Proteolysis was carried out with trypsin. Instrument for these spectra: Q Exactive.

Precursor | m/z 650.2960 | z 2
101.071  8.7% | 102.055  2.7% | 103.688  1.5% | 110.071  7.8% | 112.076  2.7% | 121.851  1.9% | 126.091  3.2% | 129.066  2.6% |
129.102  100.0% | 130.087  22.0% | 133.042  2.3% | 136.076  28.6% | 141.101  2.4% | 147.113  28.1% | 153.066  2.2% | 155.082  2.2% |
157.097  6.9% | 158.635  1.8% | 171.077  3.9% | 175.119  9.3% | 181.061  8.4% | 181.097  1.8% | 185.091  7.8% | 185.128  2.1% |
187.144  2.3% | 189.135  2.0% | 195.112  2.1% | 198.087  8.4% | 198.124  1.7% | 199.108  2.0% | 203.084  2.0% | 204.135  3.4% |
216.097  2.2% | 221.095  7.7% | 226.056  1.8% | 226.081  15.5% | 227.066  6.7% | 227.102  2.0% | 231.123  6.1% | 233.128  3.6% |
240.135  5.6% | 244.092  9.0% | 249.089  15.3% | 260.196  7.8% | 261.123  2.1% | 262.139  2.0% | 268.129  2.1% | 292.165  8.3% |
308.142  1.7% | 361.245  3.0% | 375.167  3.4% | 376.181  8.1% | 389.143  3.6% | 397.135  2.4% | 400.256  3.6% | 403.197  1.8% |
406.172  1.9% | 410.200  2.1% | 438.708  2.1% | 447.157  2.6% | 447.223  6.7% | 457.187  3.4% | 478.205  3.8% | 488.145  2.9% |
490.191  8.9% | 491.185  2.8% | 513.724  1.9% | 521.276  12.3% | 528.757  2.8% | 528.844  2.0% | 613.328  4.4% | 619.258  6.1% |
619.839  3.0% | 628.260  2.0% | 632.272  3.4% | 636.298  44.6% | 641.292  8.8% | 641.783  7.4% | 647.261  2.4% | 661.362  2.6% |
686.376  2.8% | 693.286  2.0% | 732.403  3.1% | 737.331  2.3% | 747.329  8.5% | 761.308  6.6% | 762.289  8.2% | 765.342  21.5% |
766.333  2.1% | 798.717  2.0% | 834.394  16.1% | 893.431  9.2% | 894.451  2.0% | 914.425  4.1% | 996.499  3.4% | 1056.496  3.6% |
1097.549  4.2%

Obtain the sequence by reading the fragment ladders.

The precursor at m/z 650.2960 with charge 2+ has a neutral mass of 1298.577 Da.

y series, C-terminal end first, starting from the mass of water plus a proton (19.018):
y1 147.113: +128.095 = K
y2 260.196: +113.083 = L/I
y3 361.245: +101.049 = T
y4 521.276: +160.031 = C(+57.02)
y5 636.298: +115.022 = D
y6 765.342: +129.044 = E
y7 893.431: +128.089 = K
y8 1056.496: +163.065 = Y
What is left from the last y ion to MH+: 243.09 = a gap (could be D + Q, or E + N, or G + W, in either order)

Combined: {243.09}YKEDC[+57.0215]TLK. These steps give only the mass of each gap. Leu and Ile weigh the same, so both are written L.

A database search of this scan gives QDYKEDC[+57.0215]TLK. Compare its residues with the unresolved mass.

QD weighs 243.086, for the gap of 243.09.
Peptide mass: 1298.581 Da (calculated).

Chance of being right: 99%
Ions assigned:
- y1-H2O, 129.102
- y5, 636.298
- imm Y, 136.076
- y1, 147.113
- y1-NH3, 130.087
- y6, 765.342
- b2-H2O, 226.081
- y4, 521.276
- y7, 893.431
- b2, 244.092
- precursor-H2O++, 641.292
- a1, 101.071
- y6-H2O, 747.329
- int YK, 292.165
- b6-NH3, 762.289
- y2, 260.196
- precursor-NH3++, 641.783
- y7++, 447.223
- b2-NH3, 227.066
- b6-H2O, 761.308
- y8, 1056.496
- b3-H2O, 389.143
- int C[+57.0215]TL, 375.167
- y3, 361.245
- y8++, 528.757
- imm E, 102.055
- b5-NH3, 647.261
- imm C(cam), 133.042
- a2, 216.097
- y7-NH3++, 438.708